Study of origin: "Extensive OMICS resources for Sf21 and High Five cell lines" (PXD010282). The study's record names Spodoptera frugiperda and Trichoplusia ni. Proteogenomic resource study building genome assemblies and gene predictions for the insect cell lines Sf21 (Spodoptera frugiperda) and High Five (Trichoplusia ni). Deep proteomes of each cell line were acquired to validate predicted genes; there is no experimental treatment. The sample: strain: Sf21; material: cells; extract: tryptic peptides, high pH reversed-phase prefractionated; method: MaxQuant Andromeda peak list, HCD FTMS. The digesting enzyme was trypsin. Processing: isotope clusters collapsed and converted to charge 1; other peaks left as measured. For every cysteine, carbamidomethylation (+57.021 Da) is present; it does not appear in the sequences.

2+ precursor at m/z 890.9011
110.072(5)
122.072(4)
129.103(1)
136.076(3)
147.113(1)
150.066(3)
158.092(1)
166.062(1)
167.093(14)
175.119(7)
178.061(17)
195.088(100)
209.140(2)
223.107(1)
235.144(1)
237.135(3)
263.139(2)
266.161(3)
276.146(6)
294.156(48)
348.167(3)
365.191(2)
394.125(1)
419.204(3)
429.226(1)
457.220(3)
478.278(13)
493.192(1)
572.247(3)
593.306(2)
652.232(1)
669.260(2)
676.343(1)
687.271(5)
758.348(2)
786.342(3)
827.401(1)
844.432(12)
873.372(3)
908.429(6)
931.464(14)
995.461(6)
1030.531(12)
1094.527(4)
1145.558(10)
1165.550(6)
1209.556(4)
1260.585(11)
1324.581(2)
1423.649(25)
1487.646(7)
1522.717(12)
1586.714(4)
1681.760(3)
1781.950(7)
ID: GHVYDDVSPAM[Oxidation]DLW[Trp->Kynurenin]R
Confidence: high, 85%
Other contenders: anything else [very low, 15%]
Molecular formula: C77H113N21O26S
Calculated mass: 1779.7886 Da
Precursor mass error: -0.6 ppm
Intensity explained: 88%
Bond coverage: 11 of 14
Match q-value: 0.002
Neutral mass: 1779.788 Da
Residues whose order the peaks leave open: G1-H2, P9-M11
Peaks accounted for: 175.119 = y1, 365.191 = y2, 478.278 = y3, 593.306 = y4, 908.429 = y7, 995.461 = y8, 1094.527 = y9, 1209.556 = y10, 1324.581 = y11, 1487.646 = y12, 1586.714 = y13, 195.088 = b2, 294.156 = b3, 457.220 = b4, 572.247 = b5, 687.271 = b6, 786.342 = b7, 873.372 = b8, 158.092 = y1-NH3, 348.167 = y2-NH3, 676.343 = y5-CH4SO, 844.432 = y7-CH4SO, 931.464 = y8-CH4SO, 1030.531 = y9-CH4SO, 1145.558 = y10-CH4SO, 1260.585 = y11-CH4SO, 1423.649 = y12-CH4SO, 1522.717 = y13-CH4SO, 276.146 = b3-H2O, 669.260 = b6-H2O, 167.093 = a2, 266.161 = a3, 429.226 = a4, 758.348 = a7, 209.140 = internal-HV-CO, 235.144 = internal-VY-CO, 237.135 = internal-HV, 263.139 = internal-VY, 394.125 = internal-YDD, 493.192 = internal-VYDD, 110.072 = imm(H), 136.076 = imm(Y)